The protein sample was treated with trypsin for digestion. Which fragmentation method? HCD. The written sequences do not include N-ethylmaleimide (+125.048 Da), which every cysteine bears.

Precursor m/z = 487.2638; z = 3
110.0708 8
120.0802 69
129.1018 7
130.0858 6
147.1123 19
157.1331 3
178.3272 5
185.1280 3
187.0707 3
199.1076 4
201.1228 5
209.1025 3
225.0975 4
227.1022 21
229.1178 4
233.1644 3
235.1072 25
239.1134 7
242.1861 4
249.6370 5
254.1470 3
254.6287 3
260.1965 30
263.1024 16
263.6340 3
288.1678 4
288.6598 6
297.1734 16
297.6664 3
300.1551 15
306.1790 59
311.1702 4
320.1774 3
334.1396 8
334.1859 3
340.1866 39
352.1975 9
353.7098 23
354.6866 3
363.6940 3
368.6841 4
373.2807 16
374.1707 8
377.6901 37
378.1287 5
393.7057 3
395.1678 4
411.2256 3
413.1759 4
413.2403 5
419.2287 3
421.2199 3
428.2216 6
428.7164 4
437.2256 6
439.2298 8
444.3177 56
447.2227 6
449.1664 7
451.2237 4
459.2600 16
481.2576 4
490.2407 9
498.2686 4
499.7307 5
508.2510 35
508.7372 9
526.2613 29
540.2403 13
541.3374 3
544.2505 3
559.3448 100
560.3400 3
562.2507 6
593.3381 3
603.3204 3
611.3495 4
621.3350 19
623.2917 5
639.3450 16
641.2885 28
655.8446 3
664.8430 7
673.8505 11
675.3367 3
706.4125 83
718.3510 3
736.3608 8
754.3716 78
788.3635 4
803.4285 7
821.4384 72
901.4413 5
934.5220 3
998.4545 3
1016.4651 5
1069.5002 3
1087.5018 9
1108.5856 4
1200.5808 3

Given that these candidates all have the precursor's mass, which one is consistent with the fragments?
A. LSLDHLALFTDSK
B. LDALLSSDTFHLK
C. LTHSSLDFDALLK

LTHSSLDFDALLK, candidate C.

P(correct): 99%
Labelled peaks: 147.1123 = y1+ +K, 260.1965 = y2+ +L, 373.2807 = y3+ +L, 444.3177 = y4+ +A, 559.3448 = y5+ +D, 706.4125 = y6+ +F, 353.7098 = y6++, 821.4384 = y7+ +D, 411.2256 = y7++, 934.5220 = y8+ +L, 1108.5856 = y10+ +SS, 673.8505 = y12++ +TH, 352.1975 = b3+ +LTH, 439.2298 = b4+ +S, 526.2613 = b5+ +S, 263.6340 = b5++, 639.3450 = b6+ +L, 320.1774 = b6++, 754.3716 = b7+ +D, 377.6901 = b7++, 901.4413 = b8+ +F, 451.2237 = b8++, 1016.4651 = b9+ +D, 508.7372 = b9++, 1087.5018 = b10+ +A, 544.2505 = b10++, 1200.5808 = b11+ +L, 129.1018 = y1-H2O+, 130.0858 = y1-NH3+, 242.1861 = y2-H2O+, 541.3374 = y5-H2O+, 803.4285 = y7-H2O+, 664.8430 = y12-H2O++, 334.1859 = b3-H2O+, 421.2199 = b4-H2O+, 508.2510 = b5-H2O+, 254.6287 = b5-H2O++, 621.3350 = b6-H2O+, 311.1702 = b6-H2O++, 736.3608 = b7-H2O+, 368.6841 = b7-H2O++, 998.4545 = b9-H2O+, 499.7307 = b9-H2O++, 1069.5002 = b10-H2O+, 498.2686 = a5+, 611.3495 = a6+, 481.2576 = p-H2O+++, 157.1331 = int. AL-CO, 185.1280 = int. AL, 187.0707 = int. DA, 201.1228 = int. SL, 225.0975 = int. HS, 229.1178 = int. LD, 235.1072 = int. DF-CO, 239.1134 = int. TH, 263.1024 = int. DF, 300.1551 = int. DAL, 334.1396 = int. FDA, 378.1287 = int. DFD, 413.1759 = int. THSS, 413.2403 = int. DALL, 447.2227 = int. FDAL, 449.1664 = int. DFDA, 110.0708 = immonium H, 120.0802 = immonium F